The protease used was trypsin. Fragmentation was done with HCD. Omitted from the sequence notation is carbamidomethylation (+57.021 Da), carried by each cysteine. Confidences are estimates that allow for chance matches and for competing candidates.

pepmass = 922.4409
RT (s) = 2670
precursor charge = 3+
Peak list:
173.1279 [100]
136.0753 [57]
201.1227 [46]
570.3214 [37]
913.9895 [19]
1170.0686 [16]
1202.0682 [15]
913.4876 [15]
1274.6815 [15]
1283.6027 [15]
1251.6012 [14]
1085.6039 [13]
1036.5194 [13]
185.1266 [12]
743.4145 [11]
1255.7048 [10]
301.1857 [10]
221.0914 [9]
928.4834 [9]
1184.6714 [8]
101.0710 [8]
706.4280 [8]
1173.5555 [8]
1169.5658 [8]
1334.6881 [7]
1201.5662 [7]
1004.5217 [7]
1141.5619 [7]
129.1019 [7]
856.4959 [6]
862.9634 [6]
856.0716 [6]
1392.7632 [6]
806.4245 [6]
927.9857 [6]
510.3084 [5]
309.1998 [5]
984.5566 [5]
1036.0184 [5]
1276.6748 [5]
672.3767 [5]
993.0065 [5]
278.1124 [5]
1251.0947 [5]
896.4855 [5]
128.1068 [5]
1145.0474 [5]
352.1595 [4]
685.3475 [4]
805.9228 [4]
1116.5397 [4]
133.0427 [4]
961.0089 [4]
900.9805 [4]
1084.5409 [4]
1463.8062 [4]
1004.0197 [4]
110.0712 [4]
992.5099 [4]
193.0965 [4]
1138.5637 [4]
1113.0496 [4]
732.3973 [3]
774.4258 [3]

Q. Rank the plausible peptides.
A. TVYGGGCSEMLM(+15.99)AHAVTQLANRTPGK 0.95

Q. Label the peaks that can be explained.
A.
* 173.13 = a2
* 136.08 = imm(Y)
* 201.12 = b2
* 1170.07 = y23-CH4SO++ 13C
* 1202.07 = y23++ 13C
* 1085.60 = y10
* 185.13 = internal-LA
* 743.41 = y7
* 1255.70 = y12
* 301.19 = y3
* 221.09 = internal-YG
* 928.48 = y17++ 13C
* 1184.67 = y11
* 101.07 = imm(Q)
* 1169.57 = y23-CH4SO++
* 1201.57 = y23++
* 1004.52 = y19-CH4SO++ 13C
* 129.10 = y1-H2O
* 856.50 = y8
* 1392.76 = y13
* 806.42 = y15++ 13C
* 927.99 = y17++
* 984.56 = y9
* 1036.02 = y19++
* 672.38 = y6
* 993.01 = y18++ 13C
* 278.11 = internal-YGG
* 805.92 = y15++
* 133.04 = imm(C(cam))
* 1463.81 = y14
* 1004.02 = y19-CH4SO++
* 110.07 = imm(H)
* 992.51 = y18++
* 193.10 = internal-YG-CO
* 732.40 = y14++

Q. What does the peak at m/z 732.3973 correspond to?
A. Assignment for m/z 732.3973: y14++, i.e. the last 14 residues (AHAVTQLANRTPGK), charge 2+.

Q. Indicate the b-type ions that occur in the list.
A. b2.

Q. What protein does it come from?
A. T-complex protein 1 subunit beta (CCT2, P78371), residues 406 to 431.